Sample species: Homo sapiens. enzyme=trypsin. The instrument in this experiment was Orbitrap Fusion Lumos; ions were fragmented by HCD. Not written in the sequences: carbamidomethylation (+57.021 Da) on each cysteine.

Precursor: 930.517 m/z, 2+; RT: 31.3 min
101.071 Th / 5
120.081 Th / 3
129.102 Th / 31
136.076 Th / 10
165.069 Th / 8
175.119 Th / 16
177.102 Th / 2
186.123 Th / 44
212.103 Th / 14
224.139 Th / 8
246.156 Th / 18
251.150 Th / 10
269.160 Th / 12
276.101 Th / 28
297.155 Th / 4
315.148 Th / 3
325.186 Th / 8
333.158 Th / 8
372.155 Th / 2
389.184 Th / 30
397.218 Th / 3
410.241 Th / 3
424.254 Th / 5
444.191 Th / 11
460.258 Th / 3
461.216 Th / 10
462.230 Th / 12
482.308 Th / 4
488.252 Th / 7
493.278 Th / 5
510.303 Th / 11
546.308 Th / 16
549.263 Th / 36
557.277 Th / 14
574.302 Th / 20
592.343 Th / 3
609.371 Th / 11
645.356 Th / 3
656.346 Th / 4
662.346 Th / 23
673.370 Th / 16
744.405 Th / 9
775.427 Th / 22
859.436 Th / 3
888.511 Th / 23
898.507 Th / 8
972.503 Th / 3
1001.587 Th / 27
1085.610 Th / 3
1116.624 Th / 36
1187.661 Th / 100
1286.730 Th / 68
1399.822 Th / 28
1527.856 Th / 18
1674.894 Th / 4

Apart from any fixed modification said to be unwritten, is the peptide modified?
Yes, oxidation on M3.

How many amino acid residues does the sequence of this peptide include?
Its length is 17 residues.

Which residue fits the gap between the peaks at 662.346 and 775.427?
A residue mass of 113.084, that of leucine or isoleucine (L/I), matches the observed gap of 113.081.

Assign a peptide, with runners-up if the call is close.
GKM(+15.99)QLVADLLLLSSEAR
Chance of being right: 99%

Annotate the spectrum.
imm(Q)	101.07
y1	175.12
b2	186.12
y2	246.16
b3-CH4SO	269.16
internal M(+15.99)Q	276.10
b3-H2O	315.15
b3	333.16
internal M(+15.99)QL	389.18
b4-CH4SO	397.22
b4-NH3	444.19
b4	461.22
y4	462.23
internal M(+15.99)QLV	488.25
b5-CH4SO	510.30
a5	546.31
y5	549.26
b5-NH3	557.28
b5	574.30
b6-CH4SO	609.37
b6-NH3	656.35
y6	662.35
b6	673.37
b7	744.41
y7	775.43
b8	859.44
y8	888.51
b9	972.50
y9	1001.59
b10	1085.61
y10	1116.62
y11	1187.66
y12	1286.73
y13	1399.82
y14	1527.86
y15	1674.89